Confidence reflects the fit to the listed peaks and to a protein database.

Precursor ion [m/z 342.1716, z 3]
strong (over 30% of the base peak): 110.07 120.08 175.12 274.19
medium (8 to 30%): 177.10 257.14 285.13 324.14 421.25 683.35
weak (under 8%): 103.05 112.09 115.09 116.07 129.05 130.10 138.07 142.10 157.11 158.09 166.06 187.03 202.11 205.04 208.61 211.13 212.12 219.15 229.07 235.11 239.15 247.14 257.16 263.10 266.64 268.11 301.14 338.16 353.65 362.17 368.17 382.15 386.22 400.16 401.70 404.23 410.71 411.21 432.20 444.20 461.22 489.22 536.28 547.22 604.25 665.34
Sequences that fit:
  GFHFDFVR	firm
Mods: none
Elemental formula: C50H65N13O11
Monoisotopic mass: 1023.4926 Da
Intensity explained: 84%
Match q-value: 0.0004
Measured neutral mass: 1023.493 Da
Peak identities: 120.08 [imm. F], 110.07 [imm. H], 274.19 [y2], 175.12 [y1], 285.13 [internal FH], 421.25 [y3], 683.35 [y5], 324.14 [b3-H2O], 177.10 [a2], 257.14 [internal FH-CO], 410.71 [y6^2], 158.09 [y1-NH3], 536.28 [y4], 400.16 [internal HFD], 219.15 [internal FV-CO], 257.16 [y2-NH3], 604.25 [b5], 263.10 [internal FD], 665.34 [y5-H2O], 547.22 [internal FHFD], 235.11 [internal FD-CO], 112.09 [imm. R-NH3], 211.13 [y3^2], 401.70 [y6-H2O^2], 404.23 [y3-NH3], 489.22 [b4], 157.11 [y1-H2O], 247.14 [internal FV], 461.22 [a4]

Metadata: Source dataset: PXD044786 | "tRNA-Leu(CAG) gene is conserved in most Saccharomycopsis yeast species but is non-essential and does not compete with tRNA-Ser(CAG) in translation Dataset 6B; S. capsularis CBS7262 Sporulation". Sample organism: Saccharomycopsis capsularis. Cells scraped from YM agar after 24 days at 25°C; PreOmics iST lysis and LysC/trypsin digestion, with or without iST pseudo-fractionation; nanoLC C18 with 60 or 180 min gradient; Q Exactive DDA top-12 HCD. The digestion used trypsin. Instrument: Q Exactive, HCD.